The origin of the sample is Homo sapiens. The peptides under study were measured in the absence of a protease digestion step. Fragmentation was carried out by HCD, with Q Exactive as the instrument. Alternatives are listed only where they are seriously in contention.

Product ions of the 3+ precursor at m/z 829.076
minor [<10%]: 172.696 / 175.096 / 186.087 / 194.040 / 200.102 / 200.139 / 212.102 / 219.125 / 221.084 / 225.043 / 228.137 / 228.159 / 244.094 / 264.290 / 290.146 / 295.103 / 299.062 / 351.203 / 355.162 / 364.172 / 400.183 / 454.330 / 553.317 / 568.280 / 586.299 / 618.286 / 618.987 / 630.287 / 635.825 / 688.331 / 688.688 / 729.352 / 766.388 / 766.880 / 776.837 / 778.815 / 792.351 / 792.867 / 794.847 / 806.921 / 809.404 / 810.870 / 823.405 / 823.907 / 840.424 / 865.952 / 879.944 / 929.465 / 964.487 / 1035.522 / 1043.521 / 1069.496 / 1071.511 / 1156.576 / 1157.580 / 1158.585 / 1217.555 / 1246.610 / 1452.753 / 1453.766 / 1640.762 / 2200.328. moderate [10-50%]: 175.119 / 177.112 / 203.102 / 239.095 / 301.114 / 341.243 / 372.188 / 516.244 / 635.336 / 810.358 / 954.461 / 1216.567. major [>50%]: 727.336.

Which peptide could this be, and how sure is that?
GAGDVAFVKHSTVFDNLPNPEDR [99%]

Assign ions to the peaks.
727.336 → y6
301.114 → b4
1216.567 → y10
954.461 → y8
516.244 → y4
175.119 → y1
372.188 → a5
635.336 → b13 2+
364.172 → y6 2+
1069.496 → y9
823.907 → b16 2+ M+1
400.183 → b5
290.146 → y2
823.405 → b16 2+
1043.521 → y18 2+
840.424 → y7
212.102 → internal PN
186.087 → b3
766.388 → b15 2+
879.944 → b17 2+
244.094 → internal AGD
964.487 → b10-H2O
1640.762 → y14
630.287 → y5
618.286 → b7
355.162 → y6-H2O 2+

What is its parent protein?
Serotransferrin (TF, Q29443, Bos taurus), residues 221 to 243.

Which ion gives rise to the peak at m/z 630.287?
The peak at m/z 630.287 belongs to y5, i.e. the last 5 residues (NPEDR), charge 1+.

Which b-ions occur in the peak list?
b3, b4, b5, b7, b13, b15, b16 and b17.

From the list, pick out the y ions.
y1, y2, y4, y5, y6, y7, y8, y9, y10, y14 and y18.